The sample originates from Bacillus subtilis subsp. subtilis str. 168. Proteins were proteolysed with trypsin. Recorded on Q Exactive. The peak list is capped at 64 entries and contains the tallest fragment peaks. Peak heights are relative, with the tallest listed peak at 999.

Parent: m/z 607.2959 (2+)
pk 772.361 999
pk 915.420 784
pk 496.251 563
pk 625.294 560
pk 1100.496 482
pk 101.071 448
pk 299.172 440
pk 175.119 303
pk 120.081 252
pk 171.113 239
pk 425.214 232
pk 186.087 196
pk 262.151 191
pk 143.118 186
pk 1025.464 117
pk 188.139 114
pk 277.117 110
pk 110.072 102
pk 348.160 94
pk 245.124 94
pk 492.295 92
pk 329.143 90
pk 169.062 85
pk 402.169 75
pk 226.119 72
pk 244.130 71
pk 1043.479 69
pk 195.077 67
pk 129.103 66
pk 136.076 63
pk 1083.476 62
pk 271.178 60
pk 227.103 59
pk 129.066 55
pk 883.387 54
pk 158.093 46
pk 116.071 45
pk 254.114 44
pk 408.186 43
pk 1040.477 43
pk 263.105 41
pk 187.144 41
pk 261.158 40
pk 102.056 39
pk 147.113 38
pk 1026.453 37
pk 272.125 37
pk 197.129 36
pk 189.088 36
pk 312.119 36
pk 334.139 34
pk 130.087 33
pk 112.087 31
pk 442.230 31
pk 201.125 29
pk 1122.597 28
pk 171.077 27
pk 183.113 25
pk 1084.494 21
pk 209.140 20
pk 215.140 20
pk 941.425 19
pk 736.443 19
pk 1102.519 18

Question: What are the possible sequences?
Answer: LGQE[+14.0157]FEAYSR (very likely)

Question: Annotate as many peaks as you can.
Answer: 101.071 (imm(Q)); 102.056 (imm(E)); 112.087 (imm(R-NH3)); 120.081 (imm(F)); 136.076 (imm(Y)); 143.118 (a2); 158.093 (y1-NH3); 171.113 (b2); 175.119 (y1); 186.087 (int GQ); 244.130 (int QE[+14.0157]-CO); 245.124 (y2-NH3); 254.114 (int QE[+14.0157]-H2O); 262.151 (y2); 271.178 (a3); 272.125 (int QE[+14.0157]); 277.117 (int FE); 299.172 (b3); 329.143 (int GQE[+14.0157]); 408.186 (y3-NH3); 425.214 (y3); 442.230 (b4); 496.251 (y4); 625.294 (y5); 772.361 (y6); 915.420 (y7); 1025.464 (y8-H2O); 1026.453 (y8-NH3); 1043.479 (y8); 1083.476 (y9-NH3); 1100.496 (y9)

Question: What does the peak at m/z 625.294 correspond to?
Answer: m/z: 625.294 | Ion: y5 | Description: the last 5 residues (EAYSR), charge 1+

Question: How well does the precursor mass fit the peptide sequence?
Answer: That is an error of -0.2 ppm, since the calculated m/z is 607.2960.

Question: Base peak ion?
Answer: Peak m/z 772.361 -> y6: the last 6 residues (FEAYSR), charge 1+.